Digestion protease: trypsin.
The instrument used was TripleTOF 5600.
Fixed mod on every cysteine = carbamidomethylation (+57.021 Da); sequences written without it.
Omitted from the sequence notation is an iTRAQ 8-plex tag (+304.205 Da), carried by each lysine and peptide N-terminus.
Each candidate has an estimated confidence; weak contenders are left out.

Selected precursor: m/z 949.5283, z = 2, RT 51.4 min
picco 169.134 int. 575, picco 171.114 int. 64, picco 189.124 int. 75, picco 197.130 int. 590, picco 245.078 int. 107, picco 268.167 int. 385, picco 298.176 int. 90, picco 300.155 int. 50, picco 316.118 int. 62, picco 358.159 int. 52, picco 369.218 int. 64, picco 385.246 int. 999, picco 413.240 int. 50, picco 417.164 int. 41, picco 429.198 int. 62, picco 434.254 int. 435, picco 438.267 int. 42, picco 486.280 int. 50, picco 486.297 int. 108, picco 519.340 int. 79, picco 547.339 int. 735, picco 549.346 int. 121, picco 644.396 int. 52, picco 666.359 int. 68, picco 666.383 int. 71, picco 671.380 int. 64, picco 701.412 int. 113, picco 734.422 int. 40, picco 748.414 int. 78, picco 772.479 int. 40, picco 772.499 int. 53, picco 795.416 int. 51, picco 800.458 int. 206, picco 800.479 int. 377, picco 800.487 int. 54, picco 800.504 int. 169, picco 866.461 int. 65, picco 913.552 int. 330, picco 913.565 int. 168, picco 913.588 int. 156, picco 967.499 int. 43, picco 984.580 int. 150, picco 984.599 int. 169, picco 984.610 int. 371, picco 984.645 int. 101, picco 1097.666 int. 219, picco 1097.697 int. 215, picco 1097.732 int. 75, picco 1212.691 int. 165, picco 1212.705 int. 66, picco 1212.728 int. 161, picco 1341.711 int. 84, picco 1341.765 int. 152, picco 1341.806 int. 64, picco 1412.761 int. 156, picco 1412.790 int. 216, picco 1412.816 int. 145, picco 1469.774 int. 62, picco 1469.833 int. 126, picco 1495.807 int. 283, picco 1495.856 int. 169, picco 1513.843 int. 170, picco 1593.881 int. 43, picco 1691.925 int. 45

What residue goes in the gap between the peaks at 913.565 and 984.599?
The match is alanine (A): gap 71.034, residue mass 71.037.

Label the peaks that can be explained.
189.124: y2, 385.246: y4, 486.297: y5, 434.254: b1, 547.339: b2, 644.396: b3, 701.412: b4, 800.479: b5, 913.565: b6, 984.599: b7, 1097.697: b8, 1212.705: b9, 1341.765: b10, 1412.790: b11, 1513.843: b12, 171.114: y2-H2O, 967.499: y10-H2O, 1495.807: b12-H2O, 1691.925: b14-H2O, 519.340: a2, 772.479: a5, 169.134: internal PV-CO, 197.130: internal PV, 245.078: internal DE, 268.167: internal LPG, 298.176: internal TPV, 300.155: internal ALD, 316.118: internal DEA, 358.159: internal LDE, 369.218: internal ATPV, 413.240: internal LALD, 417.164: internal DEAT, 429.198: internal ALDE, 438.267: internal PGVLA

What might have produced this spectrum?
#1 ELPGVLALDEATPVAV	99%

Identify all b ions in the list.
b1, b2, b3, b4, b5, b6, b7, b8, b9, b10, b11 and b12.

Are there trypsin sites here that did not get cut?
No missed sites.

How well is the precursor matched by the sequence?
The mass error is -15.5 ppm, as the calculated m/z is 949.5430.